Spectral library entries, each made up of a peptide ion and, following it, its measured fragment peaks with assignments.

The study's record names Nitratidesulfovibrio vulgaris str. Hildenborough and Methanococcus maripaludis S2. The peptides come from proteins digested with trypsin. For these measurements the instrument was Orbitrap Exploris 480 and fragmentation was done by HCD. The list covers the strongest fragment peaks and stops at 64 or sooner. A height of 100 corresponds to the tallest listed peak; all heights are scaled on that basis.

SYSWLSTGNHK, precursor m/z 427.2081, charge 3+
110.071|3 immonium H
115.050|5
127.087|3
129.102|2 y1-H2O+
130.065|6
132.081|7
136.076|23 immonium Y
147.113|3 y1+
159.092|11 immonium W
160.076|2
175.090|4
178.087|10
187.087|10
198.128|2
201.123|3 internal LS
223.108|100 a2+
246.124|36 internal SW-CO
251.103|11 b2+
255.150|2
266.161|2 y2-H2O+
272.177|5 internal WL-CO
274.119|41 internal SW
278.184|5
278.646|2 y5++
284.172|6 y2+
300.170|2 internal WL
314.151|2
320.125|1 b3-H2O+
322.161|2 y6++
326.711|27
338.135|3 b3+
378.705|4 y7++
387.204|3 internal SWL
398.214|2 y3+
410.181|2 internal TGNH
419.174|2
438.210|2 y4-NH3+
455.236|10 y4+
463.229|4 y8-NH3++
469.218|3
471.746|4 y8++
479.200|1
497.208|4
506.206|2 b4-H2O+
515.264|6 y9++
525.787|2
538.274|3 y5-H2O+
539.260|3 y5-NH3+
555.362|10
556.284|14 y5+
590.272|5
608.281|2
610.303|3
619.283|1 b5-H2O+
625.306|5 y6-H2O+
626.294|6 y6-NH3+
628.307|2
643.317|49 y6+
652.416|13
720.376|1
738.389|6 y7-H2O+
739.381|7 y7-NH3+
756.401|42 y7+
942.471|2
ID confidence: firm, 99%

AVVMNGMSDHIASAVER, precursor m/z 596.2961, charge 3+
104.053|6 immonium M
110.072|5 immonium H
129.103|4
143.118|55 a2+
155.118|7
157.134|8
171.114|37 b2+
175.120|13 y1+
185.129|9
185.163|3
203.122|14 internal VM-CO
231.117|5 internal VM
235.120|13
270.182|13 b3+
300.156|8
303.115|7 internal MNG
389.243|3
398.247|26
403.238|10
437.768|19
441.746|7 y8++
446.774|100
458.310|7
474.270|4 y4+
499.267|3
504.288|14
534.267|3 y10-NH3++
539.804|9
542.775|8 y10++
546.761|4
561.302|11 y5+
571.398|8
587.348|4
608.299|5 y11++
632.339|36 y6+
636.807|20 y12++
658.428|34
676.808|4
684.824|3 y13-H2O++
685.317|10 b7-H2O+
693.828|50 y13++
699.318|4
745.423|17 y7+
750.353|5
750.837|10 y14-NH3++
759.349|49 y14++
764.824|3
795.488|11
799.878|4 y15-H2O++
800.373|7 y15-NH3++
808.884|39 y15++
848.453|5
882.484|12 y8+
892.541|22
978.501|3
990.548|3
995.470|4
997.512|8 y9+
1006.518|7
1007.566|9
1077.572|5
1084.543|17 y10+
1272.600|5 y12+
1386.656|4 y13+
ID confidence: firm, 99%

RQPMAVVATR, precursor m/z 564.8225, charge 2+
110.072|9
112.088|9 immonium R-NH3
115.087|7
129.103|33
136.076|25
157.109|31 y1-H2O+
158.093|10 y1-NH3+
173.130|6
175.120|58 y1+
207.114|24
217.083|8
226.120|8 internal QP
240.147|8
244.131|6
245.079|6
259.141|10 y2-NH3+
268.140|6 b2-NH3+
285.168|12 b2+
288.204|13
303.215|8
330.179|9 y3-NH3+
402.179|5
422.742|5 y8++
477.763|5 b9++
527.277|16
527.611|8
535.289|5
542.811|10
543.314|10
545.343|10 y5+
547.314|8
548.288|12
555.822|14 prec-H2O++
556.308|100 prec-NH3++
561.298|10
584.304|7 b5+
607.827|5
616.371|5
624.855|8
672.336|9
676.595|7
683.369|21 b6+
689.381|10
699.364|5
700.368|6
726.337|14
729.859|17
730.331|8
746.895|14
754.440|7 a7+
781.905|6
782.443|21 b7+
787.399|28
790.410|39
844.474|52 y8+
853.476|15 b8+
858.439|11
910.501|7
926.532|9 a9+
954.521|18 b9+
972.534|47 y9+
991.563|6
1069.593|12
1120.610|8
ID confidence: firm, 99%

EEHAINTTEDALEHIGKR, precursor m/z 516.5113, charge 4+
102.055|14 a1+
110.072|17 immonium H
129.102|26
130.087|11
136.076|14
147.113|15
157.097|16
175.121|19 y1+
183.077|8
199.181|11
203.104|8 internal TT
258.145|12
267.638|15
297.120|11
305.695|18 y5++
310.178|9
360.237|37 y3+
370.217|13 y6++
378.141|10 b3-H2O+
388.719|77
389.178|16 b7-H2O++
396.153|8 b3+
416.702|10
419.227|10
426.760|18 y7++
430.239|72
430.700|13
439.247|16
449.178|20 b4-H2O+
457.247|11 y12+++
458.748|25
462.276|45 y8++
467.189|23 b4+
473.321|26 y4+
503.002|20
503.254|18
508.285|29
519.789|88 y9++
530.315|13
562.261|18 b5-H2O+
566.297|30
572.274|14
575.308|44 y10-H2O++
580.275|23 b5+
581.270|8
584.311|100 y10++
586.854|15
610.381|35 y5+
634.835|45 y11++
636.394|23
676.308|12 b6-H2O+
679.379|30
685.362|14 y12++
694.324|28 b6+
735.332|10
739.422|34 y6+
776.432|85
777.357|13 b7-H2O+
793.425|10
795.373|9 b7+
805.436|14
852.507|13 y7+
934.502|17
1038.566|9 y9+
ID confidence: firm, 99%